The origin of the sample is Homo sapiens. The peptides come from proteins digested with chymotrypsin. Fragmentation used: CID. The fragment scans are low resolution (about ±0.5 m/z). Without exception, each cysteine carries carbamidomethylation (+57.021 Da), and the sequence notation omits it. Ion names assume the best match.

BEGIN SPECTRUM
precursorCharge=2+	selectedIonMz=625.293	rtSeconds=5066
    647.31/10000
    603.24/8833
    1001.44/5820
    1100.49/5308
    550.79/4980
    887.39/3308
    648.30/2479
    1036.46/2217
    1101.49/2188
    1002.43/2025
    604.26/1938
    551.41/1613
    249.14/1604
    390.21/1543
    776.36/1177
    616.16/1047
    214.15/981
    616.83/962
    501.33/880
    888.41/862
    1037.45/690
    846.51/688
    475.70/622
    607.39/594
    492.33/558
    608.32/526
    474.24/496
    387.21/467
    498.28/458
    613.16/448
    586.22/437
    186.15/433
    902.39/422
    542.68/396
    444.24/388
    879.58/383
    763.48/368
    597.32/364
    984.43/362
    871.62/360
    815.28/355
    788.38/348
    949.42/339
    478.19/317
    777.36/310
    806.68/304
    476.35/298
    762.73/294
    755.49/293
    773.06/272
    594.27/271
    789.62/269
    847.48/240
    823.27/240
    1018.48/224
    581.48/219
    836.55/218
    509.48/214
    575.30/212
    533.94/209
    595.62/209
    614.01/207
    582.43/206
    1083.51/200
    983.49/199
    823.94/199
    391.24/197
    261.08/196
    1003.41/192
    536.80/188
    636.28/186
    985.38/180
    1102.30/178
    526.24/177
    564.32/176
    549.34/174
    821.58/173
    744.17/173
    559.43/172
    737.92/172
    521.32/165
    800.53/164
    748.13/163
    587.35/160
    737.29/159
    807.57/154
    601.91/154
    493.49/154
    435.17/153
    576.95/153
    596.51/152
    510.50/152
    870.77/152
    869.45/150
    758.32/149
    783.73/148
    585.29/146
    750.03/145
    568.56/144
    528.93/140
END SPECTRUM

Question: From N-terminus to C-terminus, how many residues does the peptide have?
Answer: The peptide has 11 residues.

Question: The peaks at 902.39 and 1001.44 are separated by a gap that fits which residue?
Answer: Gap 99.05: valine (V), residue mass 99.07.

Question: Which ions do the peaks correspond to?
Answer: y(2) 249.14; y(6) 647.31; y(7) 776.36; y(9) 1036.46; b(2) 214.15; b(4) 474.24; b(5) 603.24; b(7) 815.28; b(8) 902.39; b(9) 1001.44; b(10) 1100.49; y(9)-H2O 1018.48; b(5)-NH3 586.22; b(9)-NH3 984.43; b(10)-NH3 1083.51; a(2) 186.15; a(5) 575.30; precursor-H2O^2+ 616.16; b(5)-NH3 isotope 587.35; b(5) isotope 604.26; y(6) isotope 648.30; y(7) isotope 777.36; b(9)-NH3 isotope 985.38; b(9) isotope 1002.43; y(9) isotope 1037.45; b(10) isotope 1101.49

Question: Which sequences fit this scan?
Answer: NVPYEPDSVVM
Match confidence: 99%
Other candidates: none

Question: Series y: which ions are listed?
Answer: y2, y6, y7 and y9.

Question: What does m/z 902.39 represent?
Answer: The annotation at m/z 902.39 is b(8), which stands for the first 8 residues (NVPYEPDS), charge 1+.

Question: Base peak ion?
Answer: Ion y(6) is the peak at m/z 647.31: the last 6 residues (PDSVVM), charge 1+.